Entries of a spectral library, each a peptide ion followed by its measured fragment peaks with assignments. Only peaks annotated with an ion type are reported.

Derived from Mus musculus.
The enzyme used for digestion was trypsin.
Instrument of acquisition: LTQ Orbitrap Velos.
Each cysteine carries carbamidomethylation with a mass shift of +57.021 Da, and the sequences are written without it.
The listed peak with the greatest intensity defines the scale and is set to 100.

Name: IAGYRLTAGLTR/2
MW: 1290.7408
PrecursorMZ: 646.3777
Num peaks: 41
112.087 17 imm R-NH3
136.076 32 imm Y
157.109 5 y1-H2O
157.134 46 a2
158.092 25 y1-NH3
175.119 100 y1
185.129 36 b2
193.097 21 int. GY-CO
221.092 11 int. GY
242.150 29 b3
259.140 31 y2-NH3
276.167 9 y2
343.197 4 int. LTAG
435.761 5 y8-NH3²⁺
446.273 15 y4
517.310 22 y5
533.321 5 a5
544.288 8 b5-NH3
554.317 6 y10²⁺
561.315 15 b5
581.322 6 y11-NH3²⁺
589.835 8 y11²⁺
618.357 47 y6
637.374 13 parent-H2O²⁺
637.870 17 parent-NH3²⁺
731.441 52 y7
775.454 4 b7
818.487 6 a8
846.488 4 b8
870.514 24 y8-NH3
875.511 8 a9
903.504 39 b9
988.594 33 a10
1016.590 17 b10
1033.577 8 y9-NH3
1089.642 20 a11
1090.605 45 y10-NH3
1099.621 5 b11-H2O
1117.631 11 b11
1118.629 12 b11 13C
1161.638 42 y11-NH3
Match confidence: confident